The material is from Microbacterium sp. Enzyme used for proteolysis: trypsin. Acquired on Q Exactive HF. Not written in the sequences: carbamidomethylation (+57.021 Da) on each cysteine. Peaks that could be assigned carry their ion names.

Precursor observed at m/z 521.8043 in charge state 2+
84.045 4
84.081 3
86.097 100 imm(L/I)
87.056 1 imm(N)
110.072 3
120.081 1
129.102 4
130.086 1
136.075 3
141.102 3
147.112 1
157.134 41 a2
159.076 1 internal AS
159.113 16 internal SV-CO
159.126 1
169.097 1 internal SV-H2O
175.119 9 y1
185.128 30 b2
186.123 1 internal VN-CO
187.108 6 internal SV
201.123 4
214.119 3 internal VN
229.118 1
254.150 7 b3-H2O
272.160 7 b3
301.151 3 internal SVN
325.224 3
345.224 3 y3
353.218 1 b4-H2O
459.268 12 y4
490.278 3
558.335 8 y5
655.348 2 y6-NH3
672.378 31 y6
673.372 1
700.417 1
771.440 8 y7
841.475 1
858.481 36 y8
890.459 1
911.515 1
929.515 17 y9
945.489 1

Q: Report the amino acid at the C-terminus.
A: Arginine [R].

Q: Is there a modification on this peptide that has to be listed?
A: None to report.

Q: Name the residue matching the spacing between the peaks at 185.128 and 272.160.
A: The step is 87.032; serine (S) has residue mass 87.032 and matches it.

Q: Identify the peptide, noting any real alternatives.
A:
1. IASVNVNGIR - firm

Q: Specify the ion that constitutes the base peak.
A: That peak, m/z 86.097, is imm(L/I): the immonium ion of leucine or isoleucine.

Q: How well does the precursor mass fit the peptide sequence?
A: The theoretical value, m/z 521.8038, yields a relative error of +0.9 ppm.

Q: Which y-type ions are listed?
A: y1, y3, y4, y5, y6, y7, y8 and y9.

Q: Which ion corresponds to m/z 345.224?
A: m/z 345.224 is assigned as y3, that is, the last 3 residues (GIR), charge 1+.